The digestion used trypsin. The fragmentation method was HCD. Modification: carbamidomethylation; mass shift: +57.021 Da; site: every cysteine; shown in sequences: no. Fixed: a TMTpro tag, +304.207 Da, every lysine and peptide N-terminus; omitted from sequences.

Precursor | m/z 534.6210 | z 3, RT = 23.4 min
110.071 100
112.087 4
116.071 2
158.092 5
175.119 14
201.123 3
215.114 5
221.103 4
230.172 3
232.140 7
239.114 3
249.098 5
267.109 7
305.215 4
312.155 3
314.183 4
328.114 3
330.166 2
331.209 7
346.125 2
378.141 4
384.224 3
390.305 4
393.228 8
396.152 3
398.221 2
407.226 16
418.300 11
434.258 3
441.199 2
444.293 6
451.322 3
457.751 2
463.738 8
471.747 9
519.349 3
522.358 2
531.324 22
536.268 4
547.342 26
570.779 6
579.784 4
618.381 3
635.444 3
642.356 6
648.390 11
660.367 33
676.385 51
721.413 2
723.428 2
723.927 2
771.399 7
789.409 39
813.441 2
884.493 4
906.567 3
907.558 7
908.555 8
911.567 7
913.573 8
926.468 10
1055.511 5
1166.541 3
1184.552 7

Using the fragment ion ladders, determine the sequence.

Precursor (3+) at m/z 534.6210: neutral mass 1600.841 Da.

For the y series, read from the C-terminus and start from water plus a proton (19.018):
y1 175.119: +156.101 = R
y2 232.140: +57.021 = G
y3 331.209: +99.069 = V
y4 444.293: +113.084 = L/I
y5 531.324: +87.031 = S
y6 660.367: +129.043 = E
y7 789.409: +129.042 = E
y8 926.468: +137.059 = H
y9 1055.511: +129.043 = E
y10 1184.552: +129.041 = E
Last y -> MH+ (whole peptide): 417.30 = L/I with the terminal +304.21

Series: b; read from: N-terminus; start: a proton (1.007):
b1 418.300: +417.293 = L/I with the terminal +304.21
b2 547.342: +129.042 = E
b3 676.385: +129.043 = E
b4 813.441: +137.056 = H

Record: peptide LEEHEESLVGR, matched; mass 1600.838 Da, calculated. Telling L from I takes more than these masses.

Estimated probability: 0.99
Labelled peaks: 175.119 (y(1)); 232.140 (y(2)); 331.209 (y(3)); 444.293 (y(4)); 531.324 (y(5)); 660.367 (y(6)); 789.409 (y(7)); 926.468 (y(8)); 463.738 (y(8)(2+)); 1055.511 (y(9)); 1184.552 (y(10)); 418.300 (b(1)); 547.342 (b(2)); 676.385 (b(3)); 813.441 (b(4)); 407.226 (b(4)(2+)); 471.747 (b(5)(2+)); 536.268 (b(6)(2+)); 579.784 (b(7)(2+)); 158.092 (y(1)-NH3); 215.114 (y(2)-NH3); 314.183 (y(3)-NH3); 642.356 (y(6)-H2O); 771.399 (y(7)-H2O); 1166.541 (y(10)-H2O); 398.221 (b(4)-H2O(2+)); 570.779 (b(7)-H2O(2+)); 390.305 (a(1)); 519.349 (a(2)); 648.390 (a(3)); 201.123 (internal-SL); 239.114 (internal-EH-CO); 249.098 (internal-EH-H2O); 267.109 (internal-EH); 312.155 (internal-ESL-H2O); 328.114 (internal-EES-H2O); 330.166 (internal-ESL); 346.125 (internal-EES); 378.141 (internal-EEH-H2O); 396.152 (internal-EEH); 110.071 (imm(H)); 112.087 (imm(R-NH3)); 305.215 (tag ion)